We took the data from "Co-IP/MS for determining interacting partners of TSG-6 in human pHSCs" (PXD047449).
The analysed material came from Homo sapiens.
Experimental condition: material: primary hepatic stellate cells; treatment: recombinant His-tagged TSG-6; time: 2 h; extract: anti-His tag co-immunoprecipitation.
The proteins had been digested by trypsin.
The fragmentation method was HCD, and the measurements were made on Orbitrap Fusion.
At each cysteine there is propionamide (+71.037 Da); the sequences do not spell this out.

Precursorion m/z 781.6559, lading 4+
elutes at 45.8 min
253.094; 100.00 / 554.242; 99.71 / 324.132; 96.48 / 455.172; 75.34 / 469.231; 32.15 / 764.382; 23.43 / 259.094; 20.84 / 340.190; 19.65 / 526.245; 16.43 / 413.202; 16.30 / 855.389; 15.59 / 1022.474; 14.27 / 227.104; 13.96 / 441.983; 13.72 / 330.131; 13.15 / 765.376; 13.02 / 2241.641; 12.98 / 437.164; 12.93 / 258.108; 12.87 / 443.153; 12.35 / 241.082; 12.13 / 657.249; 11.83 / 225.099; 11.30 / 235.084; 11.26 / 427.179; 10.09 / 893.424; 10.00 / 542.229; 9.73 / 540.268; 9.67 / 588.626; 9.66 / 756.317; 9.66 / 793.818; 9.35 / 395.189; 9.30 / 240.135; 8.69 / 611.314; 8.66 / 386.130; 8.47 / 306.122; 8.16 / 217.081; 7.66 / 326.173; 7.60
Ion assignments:
m/z 253.094: b2 +DH
m/z 324.132: b3 +A
m/z 455.172: b4 +M
m/z 554.242: b5 +V
m/z 764.382: b7 +PL
m/z 893.424: b8 +E
m/z 1022.474: b9 +E
m/z 235.084: b2-H2O
m/z 306.122: b3-H2O
m/z 437.164: b4-H2O
m/z 225.099: a2
m/z 427.179: a4
m/z 526.245: a5
m/z 241.082: internal EE-H2O
m/z 258.108: internal QE
m/z 259.094: internal EE
m/z 330.131: internal EEA
m/z 340.190: internal PLE
m/z 469.231: internal PLEE
m/z 540.268: internal PLEEA
What it could be:
1) DHAMVPLEEAAQEYQEKLQVALGELRR (probable)
PTMs: none
Calculated monoisotopic mass: 3122.5819 Da
Share of listed intensity explained: 75%
Cleavages seen: 7 of 26
Source protein: E3 ubiquitin-protein ligase TRIM21 (TRIM21, P19474)
Taxon: Homo sapiens
Residues the ladder does not order: D1-H2, P6-L7, A10-R27